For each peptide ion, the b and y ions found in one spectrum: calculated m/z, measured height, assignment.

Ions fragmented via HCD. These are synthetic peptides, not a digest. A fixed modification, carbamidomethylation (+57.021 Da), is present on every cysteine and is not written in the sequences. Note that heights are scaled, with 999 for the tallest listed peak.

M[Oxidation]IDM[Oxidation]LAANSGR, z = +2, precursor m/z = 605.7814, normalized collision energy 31
175.12 999 y1+
232.14 265 y2+
319.17 216 y3+
376.15 445 b3+
433.22 518 y4+
475.72 90 y9++
504.25 396 y5+
523.19 178 b4+
532.26 154 y10++
575.29 629 y6+
688.37 313 y7+
707.31 9 b6+
835.41 41 y8+
892.39 22 b8+
950.44 138 y9+
979.42 28 b9+
1063.52 44 y10+

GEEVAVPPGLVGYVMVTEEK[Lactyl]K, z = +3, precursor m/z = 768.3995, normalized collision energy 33
147.11 155 y1+
187.07 368 b2+
316.11 409 b3+
347.23 369 y2+
415.18 176 b4+
476.27 114 y3+
486.22 334 b5+
585.29 133 b6+
605.31 125 y4+
706.36 343 y5+
805.43 201 y6+
811.43 77 y14++
859.96 999 y15++
936.47 319 y7+
1035.54 145 y8+
1198.60 78 y9+
1255.62 226 y10+
1268.65 47 b13+
1354.69 112 y11+
1621.85 61 y14+

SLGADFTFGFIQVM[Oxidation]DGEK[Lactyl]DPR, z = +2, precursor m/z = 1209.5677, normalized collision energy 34
175.12 126 y1+
201.12 8 b2+
258.14 4 b3+
272.17 999 y2+
329.18 7 b4+
387.20 8 y3+
444.21 7 b5+
591.28 14 b6+

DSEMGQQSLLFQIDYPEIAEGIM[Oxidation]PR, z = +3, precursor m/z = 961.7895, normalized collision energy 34
175.12 937 y1+
203.07 98 b2+
272.17 644 y2+
332.11 358 b3+
419.21 203 y3+
463.15 139 b4+
532.29 117 y4+
564.79 260 y10++
589.31 438 y5+
718.36 261 y6+
776.29 128 b7+
789.39 566 y7+
902.48 275 y8+
1031.52 164 y9+
1089.49 121 b10+
1128.57 999 y10+
1291.64 227 y11+
1406.66 156 y12+

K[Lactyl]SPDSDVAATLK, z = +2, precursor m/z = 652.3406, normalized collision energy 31
147.11 91 y1+
260.20 52 y2+
288.16 478 b2+
361.24 42 y3+
385.21 15 b3+
401.18 3 b7++
402.73 1 y8++
432.28 72 y4+
436.70 10 b8++
460.24 3 y9++
472.22 3 b9++
500.24 9 b4+
503.32 123 y5+
508.77 519 y10++
522.75 4 b10++
552.28 46 y11++
602.39 77 y6+
702.29 8 b6+
717.41 49 y7+
804.45 171 y8+
872.40 3 b8+
919.47 117 y9+
943.44 1 b9+
1016.53 999 y10+
1103.56 119 y11+

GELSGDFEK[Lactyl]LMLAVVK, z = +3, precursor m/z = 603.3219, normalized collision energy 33
147.11 299 y1+
173.13 201 y3++
187.07 697 b2+
246.18 431 y2+
300.16 168 b3+
345.25 260 y3+
387.19 83 b4+
416.29 446 y4+
487.31 78 y8++
529.37 559 y5+
559.24 80 b6+
660.41 999 y6+
773.50 789 y7+
835.35 85 b8+
973.61 349 y8+
1035.46 56 b9+
1102.65 141 y9+
1148.55 57 b10+
1249.72 51 y10+
1421.77 45 y12+

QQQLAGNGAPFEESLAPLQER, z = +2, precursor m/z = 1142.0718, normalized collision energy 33
175.12 167 y1+
257.12 308 b2+
304.16 62 y2+
385.18 272 b3+
432.22 121 y3+
498.27 69 b4+
545.30 40 y4+
569.30 35 b5+
626.33 53 b6+
642.36 999 y5+
713.39 373 y6+
826.48 105 y7+
913.51 264 y8+
1042.55 210 y9+
1171.60 129 y10+
1318.66 48 y11+
1415.72 992 y12+
1486.75 96 y13+
1543.78 514 y14+

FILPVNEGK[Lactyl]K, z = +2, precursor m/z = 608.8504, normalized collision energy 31
147.11 73 y1+
261.16 772 b2+
347.23 44 y2+
373.71 12 y6++
374.24 44 b3+
404.25 66 y3+
422.23 342 y7++
471.30 9 b4+
478.77 127 y8++
533.29 39 y4+
647.34 200 y5+
746.40 140 y6+
843.46 999 y7+
956.54 328 y8+
1069.63 6 y9+

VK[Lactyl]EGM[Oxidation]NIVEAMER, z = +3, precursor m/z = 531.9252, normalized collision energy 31
175.12 266 y1+
218.10 40 y3++
300.19 174 b2+
304.16 64 y2+
317.15 124 b5++
318.14 13 y5++
367.68 15 y6++
374.17 152 b6++
424.22 4 y7++
429.23 79 b3+
430.71 28 b7++
435.20 76 y3+
480.25 15 b8++
481.24 8 y8++
486.26 136 b4+
506.24 290 y4+
544.77 7 b9++
633.29 225 b5+
635.28 627 y5+
647.79 5 y11++
734.35 999 y6+
747.33 270 b6+
847.43 19 y7+
860.42 74 b7+
959.49 4 b8+
961.48 13 y8+
1159.57 1 b10+

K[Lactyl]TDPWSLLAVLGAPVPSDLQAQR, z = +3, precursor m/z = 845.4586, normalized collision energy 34
175.12 85 y1+
302.17 26 b2+
303.18 15 y2+
374.21 39 y3+
417.20 50 b3+
450.73 36 b7++
457.74 160 y8++
502.27 41 y4+
507.27 253 b8++
507.27 253 y9++
542.79 214 b9++
592.32 52 b10++
615.36 206 y5+
700.33 48 b5+
730.38 22 y6+
787.36 52 b6+
817.42 71 y7+
900.45 353 b7+
914.47 589 y8+
1013.53 104 b8+
1013.54 104 y9+
1084.57 195 b9+
1110.59 999 y10+
1181.63 85 y11+
1183.64 92 b10+
1238.65 375 y12+
1351.73 66 y13+
1353.74 30 b12+
1450.80 19 y14+